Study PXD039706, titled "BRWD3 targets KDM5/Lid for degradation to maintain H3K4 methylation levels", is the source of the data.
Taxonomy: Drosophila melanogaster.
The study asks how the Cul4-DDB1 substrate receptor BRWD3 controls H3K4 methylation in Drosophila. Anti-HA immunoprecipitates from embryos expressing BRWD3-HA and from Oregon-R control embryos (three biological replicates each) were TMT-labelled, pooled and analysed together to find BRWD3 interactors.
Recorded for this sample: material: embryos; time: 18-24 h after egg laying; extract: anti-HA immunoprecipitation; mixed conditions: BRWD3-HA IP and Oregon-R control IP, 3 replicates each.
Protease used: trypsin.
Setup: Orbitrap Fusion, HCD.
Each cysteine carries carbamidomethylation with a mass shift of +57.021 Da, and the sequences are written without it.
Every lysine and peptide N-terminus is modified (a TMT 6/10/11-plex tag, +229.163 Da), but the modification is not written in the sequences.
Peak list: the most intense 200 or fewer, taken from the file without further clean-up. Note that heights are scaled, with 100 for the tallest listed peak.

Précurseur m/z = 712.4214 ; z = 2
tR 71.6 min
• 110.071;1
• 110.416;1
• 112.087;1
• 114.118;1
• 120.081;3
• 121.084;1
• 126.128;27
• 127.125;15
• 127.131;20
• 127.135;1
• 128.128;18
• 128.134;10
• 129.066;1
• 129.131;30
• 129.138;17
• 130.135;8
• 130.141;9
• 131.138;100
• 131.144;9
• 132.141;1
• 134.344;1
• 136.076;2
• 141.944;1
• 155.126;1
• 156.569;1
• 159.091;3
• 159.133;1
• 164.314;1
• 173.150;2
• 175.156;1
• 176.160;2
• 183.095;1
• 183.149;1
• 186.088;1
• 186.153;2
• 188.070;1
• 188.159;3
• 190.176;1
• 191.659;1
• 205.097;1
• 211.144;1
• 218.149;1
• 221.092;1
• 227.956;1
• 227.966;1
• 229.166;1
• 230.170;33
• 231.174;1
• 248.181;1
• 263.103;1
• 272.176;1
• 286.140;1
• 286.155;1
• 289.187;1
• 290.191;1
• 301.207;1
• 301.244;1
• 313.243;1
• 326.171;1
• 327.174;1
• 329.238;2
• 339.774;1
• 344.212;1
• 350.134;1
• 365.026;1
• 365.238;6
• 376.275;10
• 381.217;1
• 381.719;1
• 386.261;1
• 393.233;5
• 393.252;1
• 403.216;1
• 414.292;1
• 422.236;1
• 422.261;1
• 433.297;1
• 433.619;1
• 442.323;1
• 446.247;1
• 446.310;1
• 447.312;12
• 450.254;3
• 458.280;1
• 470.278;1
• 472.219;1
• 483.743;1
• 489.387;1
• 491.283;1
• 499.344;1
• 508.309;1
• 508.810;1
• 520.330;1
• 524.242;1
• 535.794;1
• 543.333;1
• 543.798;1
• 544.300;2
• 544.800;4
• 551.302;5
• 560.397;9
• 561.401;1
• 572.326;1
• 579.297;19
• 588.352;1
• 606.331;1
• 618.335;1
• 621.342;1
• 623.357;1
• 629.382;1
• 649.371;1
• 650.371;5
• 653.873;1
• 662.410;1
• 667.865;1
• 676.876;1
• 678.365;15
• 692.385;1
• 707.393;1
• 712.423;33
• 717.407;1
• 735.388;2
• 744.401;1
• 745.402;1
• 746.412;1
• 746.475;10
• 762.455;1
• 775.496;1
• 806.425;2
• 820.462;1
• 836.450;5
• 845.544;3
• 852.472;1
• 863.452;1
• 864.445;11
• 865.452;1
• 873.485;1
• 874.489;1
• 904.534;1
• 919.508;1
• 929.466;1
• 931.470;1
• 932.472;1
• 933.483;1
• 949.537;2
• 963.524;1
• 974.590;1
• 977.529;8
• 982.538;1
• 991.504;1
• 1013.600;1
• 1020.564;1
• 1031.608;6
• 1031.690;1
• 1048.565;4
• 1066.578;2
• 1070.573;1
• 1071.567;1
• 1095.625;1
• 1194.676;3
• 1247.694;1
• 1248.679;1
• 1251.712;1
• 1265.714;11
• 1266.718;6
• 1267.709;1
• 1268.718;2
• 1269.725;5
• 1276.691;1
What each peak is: 126.13 reporter ion, 127.13 reporter ion, 127.13 reporter ion, 127.14 reporter ion, 128.13 reporter ion, 128.13 reporter ion, 129.13 reporter ion, 129.14 reporter ion, 130.14 reporter ion, 130.14 reporter ion, 131.14 reporter ion, 131.14 reporter ion, 132.14 reporter ion isotope, 136.08 imm(Y), 159.09 imm(W), 230.17 cleaved tag, 231.17 cleaved tag isotope, 286.14 internal GEV, 286.16 internal VW, 365.24 a1, 376.28 y1, 393.23 b1, 422.26 a2, 447.31 y2, 450.25 b2, 470.28 internal VWLA, 472.22 internal GEVW, 551.30 a3, 560.40 y3, 561.40 y3 isotope, 579.30 b3, 650.37 a4, 678.37 b4, 712.42 precursor^2, 746.48 y4, 836.45 a5, 845.54 y5, 864.45 b5, 865.45 b5 isotope, 949.54 a6, 974.59 y6, 977.53 b6, 1013.60 y7-18, 1020.56 a7, 1031.61 y7, 1048.57 b7
Likeliest peptide: YGEVWLAK
Estimated probability: 99%
Intensity explained: 80%
Neutral mass: 1422.828 Da
Order not fixed by the main ion series: none